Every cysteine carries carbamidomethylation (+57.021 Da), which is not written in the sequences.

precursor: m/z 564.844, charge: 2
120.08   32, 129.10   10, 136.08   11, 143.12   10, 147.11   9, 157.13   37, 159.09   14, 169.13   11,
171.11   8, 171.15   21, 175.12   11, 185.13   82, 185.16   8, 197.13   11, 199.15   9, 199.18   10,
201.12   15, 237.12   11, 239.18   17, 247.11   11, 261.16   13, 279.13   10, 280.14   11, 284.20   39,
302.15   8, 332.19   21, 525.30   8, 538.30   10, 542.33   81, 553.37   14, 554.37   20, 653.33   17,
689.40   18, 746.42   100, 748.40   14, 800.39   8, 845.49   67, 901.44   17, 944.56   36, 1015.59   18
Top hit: IAVVGFPIANK (more likely than not, 75%) or LAVVGFPIANK (less likely, 20%)
The I/L forms fit the peaks equally well.
Neutral mass: 1127.673 Da
What each peak is (first sequence):
ion	m/z
y1	147.11
y2	261.16
y3	332.19
y5	542.33
y6	689.40
y7	746.42
y8	845.49
y9	944.56
y10	1015.59
b2	185.13
b3	284.20
y1-H2O	129.10
y5-NH3	525.30
a2	157.13
internal-AV-CO	143.12
internal-AV	171.11
internal-VV-CO	171.15
internal-VV	199.15
internal-GFP	302.15
imm(F)	120.08

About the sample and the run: Taxonomy: Moorella thermoacetica ATCC 39073. Digestion protease: trypsin. Fragment spectra were generated by HCD and measured on Orbitrap Fusion Lumos.